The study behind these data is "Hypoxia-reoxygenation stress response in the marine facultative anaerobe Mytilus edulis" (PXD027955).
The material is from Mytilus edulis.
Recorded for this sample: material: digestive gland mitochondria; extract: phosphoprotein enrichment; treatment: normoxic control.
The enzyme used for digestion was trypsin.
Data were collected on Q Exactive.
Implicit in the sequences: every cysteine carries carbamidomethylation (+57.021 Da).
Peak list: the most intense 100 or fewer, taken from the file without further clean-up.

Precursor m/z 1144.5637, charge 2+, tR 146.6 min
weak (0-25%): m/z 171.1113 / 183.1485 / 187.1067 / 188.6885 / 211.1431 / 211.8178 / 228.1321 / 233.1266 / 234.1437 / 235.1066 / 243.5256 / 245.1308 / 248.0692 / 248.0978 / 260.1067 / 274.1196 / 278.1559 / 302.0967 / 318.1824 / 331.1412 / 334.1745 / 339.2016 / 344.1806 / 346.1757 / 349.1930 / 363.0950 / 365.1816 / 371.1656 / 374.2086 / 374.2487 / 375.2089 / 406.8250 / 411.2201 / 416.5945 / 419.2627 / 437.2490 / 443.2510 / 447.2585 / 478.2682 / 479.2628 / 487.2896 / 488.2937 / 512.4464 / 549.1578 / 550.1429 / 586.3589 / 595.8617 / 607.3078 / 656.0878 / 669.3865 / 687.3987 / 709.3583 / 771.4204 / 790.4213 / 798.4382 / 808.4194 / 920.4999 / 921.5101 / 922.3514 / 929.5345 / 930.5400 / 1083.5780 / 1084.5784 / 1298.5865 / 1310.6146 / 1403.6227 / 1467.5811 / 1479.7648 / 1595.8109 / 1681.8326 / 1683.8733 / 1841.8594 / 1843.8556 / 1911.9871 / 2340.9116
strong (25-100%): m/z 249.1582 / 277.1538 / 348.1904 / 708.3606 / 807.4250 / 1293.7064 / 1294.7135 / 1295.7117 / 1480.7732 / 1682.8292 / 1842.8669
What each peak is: {"234.1437": "y2 +SK", "365.1816": "y3 +M", "478.2682": "y4 +L", "607.3078": "y5 +E", "708.3606": "y6 +T", "807.4250": "y7 +V", "920.4999": "y8 +I", "1083.5780": "y9 +Y", "1293.7064": "y11 +PI", "1479.7648": "y13 +GE", "1841.8594": "y16 +CSD", "277.1538": "b2 +LY", "348.1904": "b3 +A", "447.2585": "b4 +V", "249.1582": "a2", "419.2627": "a4", "171.1113": "int. AV", "183.1485": "int. PI-CO", "211.1431": "int. PI", "235.1066": "int. YA", "245.1308": "int. LM", "248.0692": "int. CS", "260.1067": "int. VC", "302.0967": "int. DGE", "331.1412": "int. AVC", "334.1745": "int. YAV", "344.1806": "int. TEL", "363.0950": "int. CSD", "374.2086": "int. PIY", "443.2510": "int. IVTE", "487.2896": "int. PIYI", "586.3589": "int. PIYIV", "278.1559": "b2 13C", "349.1930": "b3 13C", "375.2089": "int. PIY 13C", "488.2937": "int. PIYI 13C", "709.3583": "y6 13C", "921.5101": "y8 13C", "1084.5784": "y9 13C", "1294.7135": "y11 13C", "1295.7117": "y11 13C2", "1480.7732": "y13 13C"}
Best match: LYAVCSDGEPIYIVTELMSK
ID confidence: 99%
Runners-up: none found
Chemical formula: C102H162N22O33S2
Error: +0.5 ppm
Protein match: Tyrosine-protein kinase (MEDL_6393, A0A8S3Q462)
Protein's organism: Mytilus edulis
Measured neutral mass: 2287.113 Da
Residues whose order the peaks leave open: L1-Y2, C5-D7, G8-E9, P10-I11, S19-K20